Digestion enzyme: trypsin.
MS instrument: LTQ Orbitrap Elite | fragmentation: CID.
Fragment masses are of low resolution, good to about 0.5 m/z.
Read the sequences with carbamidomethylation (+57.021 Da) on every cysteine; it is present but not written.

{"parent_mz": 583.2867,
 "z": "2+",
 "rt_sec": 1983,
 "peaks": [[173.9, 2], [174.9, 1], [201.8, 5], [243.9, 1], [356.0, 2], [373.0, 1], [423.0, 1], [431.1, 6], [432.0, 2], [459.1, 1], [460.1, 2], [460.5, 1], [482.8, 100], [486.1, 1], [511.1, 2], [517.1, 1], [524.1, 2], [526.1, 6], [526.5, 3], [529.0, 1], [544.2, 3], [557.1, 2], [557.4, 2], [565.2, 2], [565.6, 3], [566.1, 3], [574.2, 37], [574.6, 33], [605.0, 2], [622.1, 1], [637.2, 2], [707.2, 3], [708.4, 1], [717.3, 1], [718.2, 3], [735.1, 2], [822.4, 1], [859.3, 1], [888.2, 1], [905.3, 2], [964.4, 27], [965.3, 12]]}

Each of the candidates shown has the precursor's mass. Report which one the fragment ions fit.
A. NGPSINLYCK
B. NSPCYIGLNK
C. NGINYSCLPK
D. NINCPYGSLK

Best fit: B
The matched b and y ions number 3 for A, 11 for B, 3 for C and 1 for D.

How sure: firm, 99%
Labelled peaks: 173.9 a2, 201.8 b2, 431.1 y4, 432.0 y4 13C, 482.8 y8^2+, 544.2 y5, 574.2 parent-H2O^2+, 622.1 b5, 718.2 b6-NH3, 735.1 b6, 905.3 b8, 964.4 y8, 965.3 y8 13C